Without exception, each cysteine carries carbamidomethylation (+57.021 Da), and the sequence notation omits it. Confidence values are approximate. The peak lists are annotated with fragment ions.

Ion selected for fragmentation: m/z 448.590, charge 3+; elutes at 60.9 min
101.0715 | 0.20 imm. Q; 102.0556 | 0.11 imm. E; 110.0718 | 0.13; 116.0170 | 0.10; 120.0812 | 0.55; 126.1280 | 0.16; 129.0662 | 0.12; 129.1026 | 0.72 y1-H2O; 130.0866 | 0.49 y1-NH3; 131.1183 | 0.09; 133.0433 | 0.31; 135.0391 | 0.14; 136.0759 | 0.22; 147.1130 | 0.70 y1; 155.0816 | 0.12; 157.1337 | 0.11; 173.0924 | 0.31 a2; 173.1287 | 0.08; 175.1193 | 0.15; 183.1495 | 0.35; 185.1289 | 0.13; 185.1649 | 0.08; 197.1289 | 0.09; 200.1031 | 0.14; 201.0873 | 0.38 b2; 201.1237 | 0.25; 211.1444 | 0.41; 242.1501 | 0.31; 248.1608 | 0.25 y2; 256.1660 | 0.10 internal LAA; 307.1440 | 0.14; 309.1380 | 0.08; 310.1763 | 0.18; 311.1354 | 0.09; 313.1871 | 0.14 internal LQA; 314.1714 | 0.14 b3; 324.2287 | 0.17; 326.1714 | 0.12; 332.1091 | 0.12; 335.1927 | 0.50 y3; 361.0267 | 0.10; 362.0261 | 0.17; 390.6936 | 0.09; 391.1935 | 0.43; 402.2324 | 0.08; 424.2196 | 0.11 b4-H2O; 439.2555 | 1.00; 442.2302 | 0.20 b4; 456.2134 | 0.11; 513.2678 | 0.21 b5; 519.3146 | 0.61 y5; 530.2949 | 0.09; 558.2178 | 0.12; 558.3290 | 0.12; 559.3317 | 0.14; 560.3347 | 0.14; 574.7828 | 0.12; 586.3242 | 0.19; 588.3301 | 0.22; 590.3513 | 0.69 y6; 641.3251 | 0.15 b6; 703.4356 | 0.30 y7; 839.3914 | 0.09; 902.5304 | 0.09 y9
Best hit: AELQAQLAALSTK [0.99]
Modifications: none
Elemental formula: C58H102N16O20
Theoretical neutral mass: 1342.7456 Da
Bonds covered: 10 of 12

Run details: The analysed material came from Homo sapiens. Experimental condition: material: bladder tissue; method: LC-MS/MS, Q Exactive HF. The digestion used trypsin. The experiment used HCD for fragmentation.